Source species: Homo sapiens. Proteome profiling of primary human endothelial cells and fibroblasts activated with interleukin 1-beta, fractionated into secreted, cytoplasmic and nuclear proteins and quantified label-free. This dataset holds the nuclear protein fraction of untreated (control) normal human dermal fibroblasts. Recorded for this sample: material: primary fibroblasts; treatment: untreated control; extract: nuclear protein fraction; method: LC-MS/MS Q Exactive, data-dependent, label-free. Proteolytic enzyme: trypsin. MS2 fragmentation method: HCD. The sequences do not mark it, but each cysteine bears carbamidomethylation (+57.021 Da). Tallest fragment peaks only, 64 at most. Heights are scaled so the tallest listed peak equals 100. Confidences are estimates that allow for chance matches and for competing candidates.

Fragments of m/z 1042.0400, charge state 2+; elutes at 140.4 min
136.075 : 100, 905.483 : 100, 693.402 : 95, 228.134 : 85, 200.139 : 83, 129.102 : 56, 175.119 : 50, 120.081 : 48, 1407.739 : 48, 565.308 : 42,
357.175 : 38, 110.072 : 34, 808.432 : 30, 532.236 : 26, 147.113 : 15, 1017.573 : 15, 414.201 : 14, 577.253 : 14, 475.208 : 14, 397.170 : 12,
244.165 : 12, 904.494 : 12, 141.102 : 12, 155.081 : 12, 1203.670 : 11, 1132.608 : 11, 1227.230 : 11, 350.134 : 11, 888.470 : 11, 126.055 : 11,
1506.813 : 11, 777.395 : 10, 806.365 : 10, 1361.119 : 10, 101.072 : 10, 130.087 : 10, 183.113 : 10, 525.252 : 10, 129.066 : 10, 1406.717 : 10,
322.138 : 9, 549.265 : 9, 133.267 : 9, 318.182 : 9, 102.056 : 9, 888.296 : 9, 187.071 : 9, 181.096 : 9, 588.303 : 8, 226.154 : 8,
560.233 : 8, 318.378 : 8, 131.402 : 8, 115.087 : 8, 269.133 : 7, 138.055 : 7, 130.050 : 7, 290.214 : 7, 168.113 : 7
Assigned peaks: 136.075: imm Y, 905.483: y7, 693.402: y5, 228.134: b2, 200.139: a2, 129.102: y1-H2O, 120.081: imm F, 1407.739: y12, 357.175: b3, 808.432: y6, 147.113: y1, 414.201: b4, 577.253: b5, 397.170: b4-NH3, 1132.608: y9, 350.134: EGY internal, 888.470: y7-NH3, 1506.813: y13, 101.072: imm Q, 130.087: y1-NH3, 549.265: a5, 102.056: imm E, 187.071: EG internal, 560.233: b5-NH3
Call: NLEGYVGFANLPN(deam)QVYRK
Confidence: 85%
Next best: something else (15%)
Modifications: deamidation on N13 | Error: +5.8 ppm | Bonds covered: 10 of 17 | From protein: Septin-7 (SEPTIN7, Q16181) | Protein's organism: Homo sapiens | Precursor neutral mass: 2082.065 Da | Order taken from the database: N1-L2, G7-A9, N10-L11, Q14-R17